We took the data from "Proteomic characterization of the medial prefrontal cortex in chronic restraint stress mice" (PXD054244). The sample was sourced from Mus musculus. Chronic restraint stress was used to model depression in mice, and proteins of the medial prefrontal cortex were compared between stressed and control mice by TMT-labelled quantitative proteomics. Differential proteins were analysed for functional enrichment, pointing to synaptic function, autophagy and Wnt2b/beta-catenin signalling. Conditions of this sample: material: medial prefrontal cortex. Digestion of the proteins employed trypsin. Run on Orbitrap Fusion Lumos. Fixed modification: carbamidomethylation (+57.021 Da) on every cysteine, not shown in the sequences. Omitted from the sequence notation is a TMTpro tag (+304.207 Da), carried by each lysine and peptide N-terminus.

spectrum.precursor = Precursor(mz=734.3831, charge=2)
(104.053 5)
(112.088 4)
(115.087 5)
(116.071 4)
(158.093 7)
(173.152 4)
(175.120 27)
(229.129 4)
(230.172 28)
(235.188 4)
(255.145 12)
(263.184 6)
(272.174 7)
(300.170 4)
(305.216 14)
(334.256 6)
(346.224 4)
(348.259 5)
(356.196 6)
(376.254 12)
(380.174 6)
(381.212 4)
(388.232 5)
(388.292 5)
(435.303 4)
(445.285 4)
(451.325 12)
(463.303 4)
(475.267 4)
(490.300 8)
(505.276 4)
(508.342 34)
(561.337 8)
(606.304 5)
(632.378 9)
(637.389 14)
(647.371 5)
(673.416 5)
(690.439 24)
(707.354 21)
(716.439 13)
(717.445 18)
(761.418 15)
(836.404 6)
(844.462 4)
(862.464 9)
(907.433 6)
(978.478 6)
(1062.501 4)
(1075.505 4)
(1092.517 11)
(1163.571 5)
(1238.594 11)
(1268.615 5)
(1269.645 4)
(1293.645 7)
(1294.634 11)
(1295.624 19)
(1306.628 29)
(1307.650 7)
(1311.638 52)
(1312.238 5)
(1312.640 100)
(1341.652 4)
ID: ANAAETMSAAAR
Estimated confidence: high, 99%
Calculated mass: 1466.7472 Da; Mass error: +3.0 ppm; Intensity explained: 30%; Bond coverage: 9 of 11; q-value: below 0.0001; Source protein: Gamma-aminobutyric acid receptor subunit alpha-4 (Gabra4, Q9D6F4); Organism: Mus musculus; Residues whose order the peaks leave open: none
Interpreted peaks:
(104.053 5) Imm-M
(112.088 4) Imm-R-NH3
(115.087 5) n/a
(116.071 4) n/a
(158.093 7) y1-NH3
(173.152 4) n/a
(175.120 27) y1
(229.129 4) y2-NH3
(230.172 28) n/a
(235.188 4) n/a
(255.145 12) n/a
(263.184 6) n/a
(272.174 7) n/a
(300.170 4) y3-NH3
(305.216 14) whole tag
(334.256 6) n/a
(346.224 4) n/a
(348.259 5) a1
(356.196 6) n/a
(376.254 12) b1
(380.174 6) n/a
(381.212 4) n/a
(388.232 5) y4
(388.292 5) n/a
(435.303 4) n/a
(445.285 4) n/a
(451.325 12) n/a
(463.303 4) n/a
(475.267 4) y5
(490.300 8) b2
(505.276 4) n/a
(508.342 34) n/a
(561.337 8) b3
(606.304 5) y6
(632.378 9) b4
(637.389 14) n/a
(647.371 5) n/a
(673.416 5) n/a
(690.439 24) n/a
(707.354 21) y7
(716.439 13) n/a
(717.445 18) n/a
(761.418 15) b5
(836.404 6) y8
(844.462 4) b6-H2O
(862.464 9) b6
(907.433 6) y9
(978.478 6) y10
(1062.501 4) n/a
(1075.505 4) y11-NH3
(1092.517 11) y11
(1163.571 5) n/a
(1238.594 11) n/a
(1268.615 5) n/a
(1269.645 4) n/a
(1293.645 7) b11
(1294.634 11) n/a
(1295.624 19) n/a
(1306.628 29) n/a
(1307.650 7) n/a
(1311.638 52) n/a
(1312.238 5) n/a
(1312.640 100) n/a
(1341.652 4) n/a